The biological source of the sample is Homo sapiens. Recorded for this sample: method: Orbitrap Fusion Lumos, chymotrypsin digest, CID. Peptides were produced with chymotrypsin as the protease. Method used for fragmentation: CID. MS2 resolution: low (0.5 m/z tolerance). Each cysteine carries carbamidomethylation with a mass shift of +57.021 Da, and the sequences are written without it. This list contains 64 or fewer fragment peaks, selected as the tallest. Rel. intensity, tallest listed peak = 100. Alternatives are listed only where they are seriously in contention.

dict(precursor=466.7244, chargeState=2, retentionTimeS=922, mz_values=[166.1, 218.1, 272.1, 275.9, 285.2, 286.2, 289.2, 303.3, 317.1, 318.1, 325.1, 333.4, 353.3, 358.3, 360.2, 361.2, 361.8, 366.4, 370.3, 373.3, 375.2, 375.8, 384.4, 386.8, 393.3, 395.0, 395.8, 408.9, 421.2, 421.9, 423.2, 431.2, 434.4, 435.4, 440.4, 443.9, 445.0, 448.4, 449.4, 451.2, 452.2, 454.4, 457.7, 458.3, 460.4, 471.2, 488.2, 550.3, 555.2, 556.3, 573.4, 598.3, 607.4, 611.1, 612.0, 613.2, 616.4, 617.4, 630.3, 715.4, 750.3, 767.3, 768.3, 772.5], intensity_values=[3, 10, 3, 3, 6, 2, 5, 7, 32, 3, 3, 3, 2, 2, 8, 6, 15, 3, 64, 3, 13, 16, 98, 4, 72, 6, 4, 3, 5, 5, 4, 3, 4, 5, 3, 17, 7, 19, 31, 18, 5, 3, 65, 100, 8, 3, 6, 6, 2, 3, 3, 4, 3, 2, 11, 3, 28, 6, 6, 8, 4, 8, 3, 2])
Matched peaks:
166.1  y1 +F
303.3  y2 +H
360.2  y3 +G
488.2  y4 +Q
616.4  y5 +K
715.4  y6 +V
772.5  y7 +G
218.1  b2 +CG
317.1  b3 +V
573.4  b5 +KQ
630.3  b6 +G
767.3  b7 +H
384.4  b7++
471.2  y4-NH3
555.2  b5-H2O
556.3  b5-NH3
750.3  b7-NH3
289.2  a3
457.7  precursor-H2O++
617.4  y5 isotope
768.3  b7 isotope
Likeliest peptide: CGVKQGHF (0.99)
Mods: only the fixed ones
Elemental formula: C40H61N13O11S
Theoretical neutral mass: 931.4334 Da
From protein: Polymeric immunoglobulin receptor (PIGR, P01833)
Location: 544-551
Order taken from the database: none